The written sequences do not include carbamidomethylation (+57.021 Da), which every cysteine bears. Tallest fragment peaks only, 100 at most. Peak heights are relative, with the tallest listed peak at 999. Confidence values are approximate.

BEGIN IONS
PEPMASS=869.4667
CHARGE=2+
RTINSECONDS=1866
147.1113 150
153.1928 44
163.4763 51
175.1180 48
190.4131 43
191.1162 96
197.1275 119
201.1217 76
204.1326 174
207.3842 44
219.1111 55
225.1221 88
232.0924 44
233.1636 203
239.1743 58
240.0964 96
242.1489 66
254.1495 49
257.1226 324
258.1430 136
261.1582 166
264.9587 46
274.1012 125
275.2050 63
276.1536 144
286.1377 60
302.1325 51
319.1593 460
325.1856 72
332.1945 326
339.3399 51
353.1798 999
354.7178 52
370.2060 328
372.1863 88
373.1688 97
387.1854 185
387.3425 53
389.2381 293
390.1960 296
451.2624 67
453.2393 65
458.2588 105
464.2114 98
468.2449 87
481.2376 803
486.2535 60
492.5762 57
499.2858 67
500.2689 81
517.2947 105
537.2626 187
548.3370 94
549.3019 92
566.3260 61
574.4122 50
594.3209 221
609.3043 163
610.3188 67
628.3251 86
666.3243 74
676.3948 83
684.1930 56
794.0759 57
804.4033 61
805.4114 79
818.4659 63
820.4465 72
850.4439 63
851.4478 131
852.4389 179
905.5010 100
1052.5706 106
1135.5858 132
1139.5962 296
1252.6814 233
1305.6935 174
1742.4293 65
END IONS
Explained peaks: y1 = 147.1113; b2 = 201.1217; b3-H2O = 254.1495; y2 = 275.2050; b4 = 387.1854; a5 = 458.2588; b5-H2O = 468.2449; b5 = 486.2535; y5 = 548.3370; y6 = 676.3948; y16-NH3++ = 804.4033; y8 = 818.4659; y9 = 905.5010; y10 = 1052.5706; y11 = 1139.5962; y12 = 1252.6814
Interpretation: LSADVISFSAAQSSVKK
Confidence: 0.99
Molecular formula: C76H128N20O26 | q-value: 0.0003 | Source protein: Aspartate carbamoyltransferase catalytic subunit (pyrB, A5FB79) | Residues: 71-87 | Species: Flavobacterium johnsoniae | Measured neutral mass: 1736.919 Da

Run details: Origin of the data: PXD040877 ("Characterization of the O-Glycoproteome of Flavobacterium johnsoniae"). Species: Flavobacterium johnsoniae UW101. Experimental condition: strain: UW101; material: soluble fraction; extract: SDS-PAGE gel bands, trypsin digest. The digesting enzyme was trypsin. Instrument | Orbitrap Fusion Lumos.